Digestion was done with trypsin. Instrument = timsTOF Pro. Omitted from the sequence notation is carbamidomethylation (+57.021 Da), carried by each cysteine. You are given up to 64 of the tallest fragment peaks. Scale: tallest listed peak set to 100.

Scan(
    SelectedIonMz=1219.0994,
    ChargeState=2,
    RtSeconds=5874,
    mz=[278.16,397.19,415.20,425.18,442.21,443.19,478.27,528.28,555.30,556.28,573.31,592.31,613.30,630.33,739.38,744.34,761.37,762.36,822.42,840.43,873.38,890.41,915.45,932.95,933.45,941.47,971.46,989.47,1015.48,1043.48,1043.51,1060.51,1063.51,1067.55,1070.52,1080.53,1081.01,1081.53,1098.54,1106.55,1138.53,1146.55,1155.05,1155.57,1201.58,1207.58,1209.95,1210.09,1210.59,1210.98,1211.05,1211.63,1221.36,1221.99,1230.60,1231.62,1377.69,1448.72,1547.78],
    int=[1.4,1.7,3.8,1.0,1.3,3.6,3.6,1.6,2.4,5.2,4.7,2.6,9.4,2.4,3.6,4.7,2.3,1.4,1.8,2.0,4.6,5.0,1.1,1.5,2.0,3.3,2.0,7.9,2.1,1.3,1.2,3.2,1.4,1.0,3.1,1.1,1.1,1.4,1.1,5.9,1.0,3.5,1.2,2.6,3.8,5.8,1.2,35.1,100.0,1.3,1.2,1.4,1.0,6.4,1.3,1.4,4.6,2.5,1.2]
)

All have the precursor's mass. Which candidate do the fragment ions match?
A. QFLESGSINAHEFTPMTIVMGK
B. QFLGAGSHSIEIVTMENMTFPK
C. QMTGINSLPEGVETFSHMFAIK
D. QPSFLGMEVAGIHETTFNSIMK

Answer: D

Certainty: near certain
Peaks accounted for: 278.16 = y2, 442.21 = b4-H2O, 443.19 = b4-NH3, 478.27 = y4, 555.30 = b5-H2O, 556.28 = b5-NH3, 573.31 = b5, 592.31 = y5, 613.30 = b6-NH3, 630.33 = b6, 739.38 = y6, 744.34 = b7-NH3, 761.37 = b7, 822.42 = y7-H2O, 840.43 = y7, 873.38 = b8-NH3, 890.41 = b8, 932.95 = y17++, 933.45 = y17++ isotope, 941.47 = y8, 971.46 = b9-H2O, 989.47 = b9, 1015.48 = b19-NH3++, 1043.48 = b10-NH3, 1060.51 = b10, 1070.52 = y9, 1080.53 = b20++, 1106.55 = y20++, 1146.55 = y21-NH3++, 1155.05 = y21++, 1207.58 = y10, 1210.09 = precursor-H2O++, 1210.59 = precursor-NH3++, 1230.60 = b12, 1377.69 = y12, 1448.72 = y13, 1547.78 = y14